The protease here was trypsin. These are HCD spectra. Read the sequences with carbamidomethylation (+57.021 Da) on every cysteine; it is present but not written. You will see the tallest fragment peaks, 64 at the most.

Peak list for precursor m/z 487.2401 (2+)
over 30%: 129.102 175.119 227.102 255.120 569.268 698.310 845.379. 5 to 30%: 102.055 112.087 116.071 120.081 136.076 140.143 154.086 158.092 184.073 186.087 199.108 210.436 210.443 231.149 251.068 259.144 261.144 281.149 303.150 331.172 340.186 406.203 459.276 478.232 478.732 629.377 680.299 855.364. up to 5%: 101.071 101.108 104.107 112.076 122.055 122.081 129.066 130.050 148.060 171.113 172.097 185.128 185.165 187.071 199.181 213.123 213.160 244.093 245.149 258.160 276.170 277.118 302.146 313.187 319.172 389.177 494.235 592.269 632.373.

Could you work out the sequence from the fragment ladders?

The 2+ precursor at m/z 487.2401 corresponds to a neutral mass of 972.466 Da.

y ions: C-terminus first, starting mass water plus a proton (19.018):
y1 175.119: +156.101 = R
y3 319.172: +144.053 = a gap, perhaps G + S
y4 406.203: +87.031 = S
y5 569.268: +163.065 = Y
y6 698.310: +129.042 = E
y7 845.379: +147.069 = F
MH+ - last y ion: 128.09 = K

These steps get as far as KFEYS(144.053 Da)R, leaving the gaps open.

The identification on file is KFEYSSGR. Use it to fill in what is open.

144.053 = SG (calculated 144.053)
Peptide mass: 972.466 Da (calculated).

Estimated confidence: confident
Fragment matches: y1 175.12, y3 319.17, y4 406.20, y5 569.27, y6 698.31, y7 845.38, b2 276.17, y1-NH3 158.09, y3-NH3 302.15, y4-NH3 389.18, y6-H2O 680.30, b2-H2O 258.16, b2-NH3 259.14, a1 101.11, parent-H2O 2+ 478.23, parent-NH3 2+ 478.73, int FE 277.12, E immonium 102.06, R-NH3 immonium 112.09, F immonium 120.08, Y immonium 136.08